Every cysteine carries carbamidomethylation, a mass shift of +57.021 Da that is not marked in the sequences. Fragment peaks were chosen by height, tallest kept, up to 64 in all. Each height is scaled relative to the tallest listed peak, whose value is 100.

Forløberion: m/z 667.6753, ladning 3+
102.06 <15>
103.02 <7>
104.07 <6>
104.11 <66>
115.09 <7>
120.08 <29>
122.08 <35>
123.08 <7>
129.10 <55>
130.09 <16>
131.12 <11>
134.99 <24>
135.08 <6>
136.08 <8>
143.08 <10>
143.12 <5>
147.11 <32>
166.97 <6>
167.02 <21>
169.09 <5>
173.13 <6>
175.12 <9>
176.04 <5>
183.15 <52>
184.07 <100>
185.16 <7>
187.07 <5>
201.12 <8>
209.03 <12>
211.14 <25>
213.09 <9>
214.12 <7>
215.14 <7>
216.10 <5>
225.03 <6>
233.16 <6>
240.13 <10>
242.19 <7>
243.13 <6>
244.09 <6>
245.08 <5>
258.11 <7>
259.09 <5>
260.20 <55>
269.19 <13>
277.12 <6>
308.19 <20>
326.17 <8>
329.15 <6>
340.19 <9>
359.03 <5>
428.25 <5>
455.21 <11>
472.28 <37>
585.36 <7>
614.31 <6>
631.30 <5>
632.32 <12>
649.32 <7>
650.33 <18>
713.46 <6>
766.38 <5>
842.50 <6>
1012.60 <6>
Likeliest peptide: PLEDFEEEGLEKIPDLK (prob. 0.99)
Mods: none
Formula: C90H141N19O32
Monoisotopic mass: 1999.9990 Da
Matched intensity: 41%
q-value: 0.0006
Peak annotations: [(102.06, "Imm-E"), (120.08, "Imm-F"), (129.10, "y1-18"), (130.09, "y1-17"), (147.11, "y1"), (183.15, "a2"), (211.14, "b2"), (242.19, "y2-18"), (260.20, "y2"), (326.17, "IPD internal"), (340.19, "b3"), (428.25, "GLEK internal"), (455.21, "b4"), (472.28, "y4"), (585.36, "y5"), (713.46, "y6"), (842.50, "y7"), (1012.60, "y9")]

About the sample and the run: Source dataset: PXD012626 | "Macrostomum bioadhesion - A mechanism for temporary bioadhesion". The sample is from Macrostomum lignano. Sample details: strain: DV1. Peptides were generated by digestion with trypsin. Tandem mass spectra were obtained on Q Exactive by means of HCD fragmentation.